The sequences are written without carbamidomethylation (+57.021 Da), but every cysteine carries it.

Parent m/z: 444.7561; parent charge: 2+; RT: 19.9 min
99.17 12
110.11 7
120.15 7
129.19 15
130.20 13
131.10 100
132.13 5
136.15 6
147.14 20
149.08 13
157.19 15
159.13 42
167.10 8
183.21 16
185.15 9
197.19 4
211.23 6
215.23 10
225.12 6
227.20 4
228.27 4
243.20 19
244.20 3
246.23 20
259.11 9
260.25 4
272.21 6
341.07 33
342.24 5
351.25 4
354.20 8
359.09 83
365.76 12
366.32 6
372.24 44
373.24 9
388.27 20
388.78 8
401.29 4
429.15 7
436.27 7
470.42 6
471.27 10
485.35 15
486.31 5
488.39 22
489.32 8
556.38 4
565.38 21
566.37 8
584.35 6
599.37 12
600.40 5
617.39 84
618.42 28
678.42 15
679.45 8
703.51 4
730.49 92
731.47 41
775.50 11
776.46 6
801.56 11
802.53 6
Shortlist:
1) SAIEELVK (0.99)
Chemical formula: C39H69N9O14 | Explained intensity: 50% | Bond coverage: 6 of 7 | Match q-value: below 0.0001 | Taxon: Nitrosopumilus maritimus | Observed mass: 887.498 Da
Fragment assignments: 129.19 is y1-H2O; 131.10 is a2; 147.14 is y1; 159.13 is b2; 246.23 is y2; 272.21 is b3; 365.76 is y6++; 401.29 is b4; 470.42 is y4-H2O; 488.39 is y4; 489.32 is y4 iso1; 599.37 is y5-H2O; 617.39 is y5; 618.42 is y5 iso1; 730.49 is y6; 731.47 is y6 iso1; 801.56 is y7; 802.53 is y7 iso1

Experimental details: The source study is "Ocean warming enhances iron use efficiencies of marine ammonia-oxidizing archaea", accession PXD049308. Derived from Nitrosopumilus maritimus SCM1. Recorded for this sample: strain: SCM1; material: whole cells; medium: trace metal clean medium with 1 mM ammonia. Protease used: trypsin. The mass spectrometer used for acquisition was Orbitrap Fusion. Fragments were measured at unit resolution, so match them within 0.5 m/z.